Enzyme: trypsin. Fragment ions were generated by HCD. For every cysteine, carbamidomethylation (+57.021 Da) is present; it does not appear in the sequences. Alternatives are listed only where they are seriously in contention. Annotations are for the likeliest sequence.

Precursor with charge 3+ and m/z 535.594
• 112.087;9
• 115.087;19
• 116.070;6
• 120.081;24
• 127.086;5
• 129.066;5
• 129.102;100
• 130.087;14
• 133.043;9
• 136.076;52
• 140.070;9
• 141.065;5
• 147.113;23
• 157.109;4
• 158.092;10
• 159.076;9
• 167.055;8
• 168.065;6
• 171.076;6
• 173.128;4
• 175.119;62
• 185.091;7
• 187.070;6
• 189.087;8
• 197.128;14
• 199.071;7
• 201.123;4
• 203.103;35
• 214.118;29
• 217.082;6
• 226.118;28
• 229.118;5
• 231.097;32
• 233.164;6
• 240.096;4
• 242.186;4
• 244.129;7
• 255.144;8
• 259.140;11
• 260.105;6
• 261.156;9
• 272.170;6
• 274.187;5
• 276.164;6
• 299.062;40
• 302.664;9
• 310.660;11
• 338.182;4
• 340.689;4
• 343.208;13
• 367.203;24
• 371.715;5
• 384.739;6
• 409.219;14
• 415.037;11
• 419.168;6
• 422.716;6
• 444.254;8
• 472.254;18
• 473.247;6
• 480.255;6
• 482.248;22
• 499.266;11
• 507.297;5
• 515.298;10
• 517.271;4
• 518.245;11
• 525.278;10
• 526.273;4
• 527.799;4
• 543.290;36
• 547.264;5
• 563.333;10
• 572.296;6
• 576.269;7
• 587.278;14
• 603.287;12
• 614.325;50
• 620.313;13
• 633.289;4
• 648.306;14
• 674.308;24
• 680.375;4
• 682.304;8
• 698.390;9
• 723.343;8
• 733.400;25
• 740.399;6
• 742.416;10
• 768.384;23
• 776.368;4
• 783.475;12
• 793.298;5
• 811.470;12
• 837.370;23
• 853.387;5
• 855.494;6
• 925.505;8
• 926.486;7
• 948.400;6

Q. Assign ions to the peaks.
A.
- 175.119: y1 +R
- 272.170: y2 +P
- 343.208: y3 +A
- 472.254: y4 +E
- 587.278: y5 +D
- 674.308: y6 +S
- 837.370: y7 +Y
- 543.290: b5
- 157.109: y1-H2O
- 158.092: y1-NH3
- 255.144: y2-NH3
- 948.400: y8-NH3
- 525.278: b5-H2O
- 112.087: immonium R-NH3
- 136.076: immonium Y

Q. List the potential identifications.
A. RPSTTPQYSDEAPR
Confidence: 0.99

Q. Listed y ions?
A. y1, y2, y3, y4, y5, y6 and y7.

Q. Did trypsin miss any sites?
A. No missed sites.

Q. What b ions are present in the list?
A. b5.